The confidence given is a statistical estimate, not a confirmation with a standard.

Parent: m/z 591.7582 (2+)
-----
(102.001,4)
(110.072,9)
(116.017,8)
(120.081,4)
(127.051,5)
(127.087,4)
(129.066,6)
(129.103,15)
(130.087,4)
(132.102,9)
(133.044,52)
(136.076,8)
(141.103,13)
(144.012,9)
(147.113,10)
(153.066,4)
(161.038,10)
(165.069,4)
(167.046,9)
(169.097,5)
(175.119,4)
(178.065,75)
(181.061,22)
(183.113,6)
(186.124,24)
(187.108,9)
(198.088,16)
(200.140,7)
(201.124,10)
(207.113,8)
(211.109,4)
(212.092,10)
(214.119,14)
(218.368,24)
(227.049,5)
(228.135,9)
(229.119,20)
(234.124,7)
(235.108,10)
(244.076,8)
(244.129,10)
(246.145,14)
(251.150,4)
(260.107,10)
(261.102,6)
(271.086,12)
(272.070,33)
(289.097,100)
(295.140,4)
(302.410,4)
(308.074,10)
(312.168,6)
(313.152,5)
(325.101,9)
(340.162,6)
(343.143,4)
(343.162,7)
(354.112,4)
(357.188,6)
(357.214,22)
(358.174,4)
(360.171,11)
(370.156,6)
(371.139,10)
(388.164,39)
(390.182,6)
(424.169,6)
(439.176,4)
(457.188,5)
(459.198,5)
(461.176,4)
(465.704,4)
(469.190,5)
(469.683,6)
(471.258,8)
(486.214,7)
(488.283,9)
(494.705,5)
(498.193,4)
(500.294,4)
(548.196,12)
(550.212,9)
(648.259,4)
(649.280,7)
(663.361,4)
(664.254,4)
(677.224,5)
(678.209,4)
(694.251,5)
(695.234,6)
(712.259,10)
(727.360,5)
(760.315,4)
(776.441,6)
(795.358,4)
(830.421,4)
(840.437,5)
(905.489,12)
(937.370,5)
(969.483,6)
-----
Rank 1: C(cam)QVC(cam)M(ox)K(gg)NL (99%)
Formula: C45H79N15O16S3; Calculated mass: 1181.4991 Da; Error: +2.3 ppm; Neutral mass: 1181.502 Da
Fragment ions: {"y1": 132.102, "a1": 133.044, "y2-H2O": 228.135, "y2-NH3": 229.119, "y2": 246.145, "a2": 261.102, "b2-H2O": 271.086, "b2-NH3": 272.070, "b2": 289.097, "a3": 360.171, "b3-H2O": 370.156, "b3-NH3": 371.139, "b3": 388.164, "b6 2+": 469.190, "y3-NH3": 471.258, "y3": 488.283, "b4": 548.196, "internal C(cam)M(ox)K(gg)": 550.212, "internal VC(cam)M(ox)K(gg)": 649.280, "internal C(cam)M(ox)K(gg)N": 664.254, "b5-H2O": 677.224, "b5-NH3": 678.209, "b5": 695.234, "y5": 795.358, "y6-CH4SO": 830.421, "b6": 937.370}

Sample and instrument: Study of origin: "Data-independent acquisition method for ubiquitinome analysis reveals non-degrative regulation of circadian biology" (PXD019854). The sample under study is from Homo sapiens. The study develops a data-independent acquisition workflow for antibody-enriched diGly (ubiquitin remnant) peptides and applies it to TNF signaling and the circadian ubiquitinome in human cell lines. Proteins were digested with trypsin. Data were collected with HCD fragmentation on Q Exactive.